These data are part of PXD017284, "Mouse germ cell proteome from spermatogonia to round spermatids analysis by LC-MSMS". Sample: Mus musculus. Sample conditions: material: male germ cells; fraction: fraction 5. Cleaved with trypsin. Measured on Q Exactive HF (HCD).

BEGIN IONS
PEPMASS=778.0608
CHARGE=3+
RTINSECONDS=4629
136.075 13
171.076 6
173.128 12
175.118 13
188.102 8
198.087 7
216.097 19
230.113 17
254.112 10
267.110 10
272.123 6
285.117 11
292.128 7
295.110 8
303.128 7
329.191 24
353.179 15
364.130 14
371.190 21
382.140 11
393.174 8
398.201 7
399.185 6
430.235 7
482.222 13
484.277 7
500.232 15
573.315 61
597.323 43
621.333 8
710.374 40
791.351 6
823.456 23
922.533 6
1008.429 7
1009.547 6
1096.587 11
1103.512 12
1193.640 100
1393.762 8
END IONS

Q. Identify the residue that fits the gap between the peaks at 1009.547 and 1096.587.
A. Gap: 87.040 | Match: serine (S) | Residue mass: 87.032

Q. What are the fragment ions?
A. 136.08 imm Y, 175.12 y1, 188.10 a2, 198.09 b2-18, 216.10 b2, 230.11 TQ internal, 254.11 PSS-18 internal, 272.12 PSS internal, 285.12 b3-18, 292.13 QY internal, 295.11 YM internal, 303.13 b3, 364.13 YMS-18 internal, 371.19 PSSV internal, 382.14 YMS internal, 393.17 TQY internal, 398.20 b4-18, 399.19 b4-17, 484.28 PSSVI internal, 500.23 b5-17, 573.32 y5, 597.32 y11(2+), 621.33 PSSVIH internal, 710.37 y6, 791.35 b7-17, 823.46 y7, 922.53 y8, 1009.55 y9, 1096.59 y10, 1193.64 y11, 1393.76 y13

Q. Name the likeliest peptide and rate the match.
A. QSSLTQYMSIPSSVIHPAMVR
Match confidence: very strong, 99%

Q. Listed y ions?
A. y1, y5, y6, y7, y8, y9, y10, y11 and y13.

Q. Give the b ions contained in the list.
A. b2 and b3.

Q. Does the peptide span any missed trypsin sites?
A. None were missed.

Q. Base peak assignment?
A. m/z 1193.640: y11, the last 11 residues (PSSVIHPAMVR), charge 1+.